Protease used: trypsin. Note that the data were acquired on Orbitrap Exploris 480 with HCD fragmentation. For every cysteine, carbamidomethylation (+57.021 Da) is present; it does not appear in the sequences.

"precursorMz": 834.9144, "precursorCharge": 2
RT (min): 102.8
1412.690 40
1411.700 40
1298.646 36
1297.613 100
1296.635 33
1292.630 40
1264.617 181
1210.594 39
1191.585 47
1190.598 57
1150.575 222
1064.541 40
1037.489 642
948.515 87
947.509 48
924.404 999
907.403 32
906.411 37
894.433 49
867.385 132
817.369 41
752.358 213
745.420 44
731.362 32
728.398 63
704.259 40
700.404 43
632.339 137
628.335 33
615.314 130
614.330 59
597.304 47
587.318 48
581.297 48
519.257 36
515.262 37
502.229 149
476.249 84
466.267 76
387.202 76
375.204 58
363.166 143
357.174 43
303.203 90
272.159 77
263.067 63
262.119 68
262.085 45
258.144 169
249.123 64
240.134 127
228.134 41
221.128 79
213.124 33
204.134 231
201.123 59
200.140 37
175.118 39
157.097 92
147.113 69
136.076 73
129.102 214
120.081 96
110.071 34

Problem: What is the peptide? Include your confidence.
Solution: {"GVTFNLIGDGNDYVGK": "high"}

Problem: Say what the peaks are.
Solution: 147.113: y(1), 204.134: y(2), 303.203: y(3), 466.267: y(4), 581.297: y(5), 752.358: y(7), 867.385: y(8), 924.404: y(9), 1037.489: y(10), 1150.575: y(11), 1264.617: y(12), 1411.700: y(13), 157.097: b(2), 258.144: b(3), 519.257: b(5), 632.339: b(6), 745.420: b(7), 240.134: b(3)-H2O, 387.202: b(4)-H2O, 502.229: b(5)-NH3, 614.330: b(6)-H2O, 615.314: b(6)-NH3, 728.398: b(7)-NH3, 129.102: a(2), 200.140: internal NL-CO, 201.123: internal VT, 221.128: internal TF-CO, 228.134: internal NL, 249.123: internal TF, 262.119: internal FN, 363.166: internal TFN, 375.204: internal FNL, 476.249: internal TFNL, 120.081: imm. F, 136.076: imm. Y